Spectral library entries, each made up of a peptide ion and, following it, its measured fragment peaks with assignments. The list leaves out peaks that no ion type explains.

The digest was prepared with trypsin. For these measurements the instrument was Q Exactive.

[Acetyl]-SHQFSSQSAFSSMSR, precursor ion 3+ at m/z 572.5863
(101.07,744) "immonium Q";
(110.07,936) "immonium H";
(120.08,9999) "immonium F";
(159.08,673) "int. SA";
(175.12,2066) "y1";
(198.09,783) "b3 2+";
(393.19,667) "y3";
(395.17,1931) "b3";
(457.19,2357) "b8-H2O 2+";
(480.23,2143) "y4";
(542.24,2230) "b4";
(567.26,6015) "y5";
(611.26,1056) "b5-H2O";
(629.26,1651) "b5";
(698.29,1263) "b6-H2O";
(714.32,6733) "y6";
(716.31,1380) "b6";
(872.39,2391) "y8";
(913.38,1759) "b8-H2O";
(984.41,942) "b9-H2O"
Certainty: 99%

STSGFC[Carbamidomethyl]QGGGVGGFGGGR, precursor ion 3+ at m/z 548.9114
(101.07,318) "immonium Q";
(120.08,2499) "immonium F";
(133.04,410) "immonium C(cam)";
(158.09,283) "y1-NH3";
(161.09,621) "a2";
(171.08,327) "b2-H2O";
(175.12,688) "y1";
(189.09,768) "b2";
(247.13,897) "y5 2+";
(258.11,369) "b3-H2O";
(289.10,496) "int. C[Carbamidomethyl]Q";
(289.16,623) "y3";
(346.18,3942) "y4";
(480.21,329) "b5";
(493.25,1177) "y5";
(607.30,9999) "y7";
(706.37,549) "y8";
(763.39,596) "y9";
(877.43,1327) "y11";
(921.35,830) "b10-H2O";
(922.34,532) "b10-NH3";
(939.36,1009) "b10"
Certainty: 99%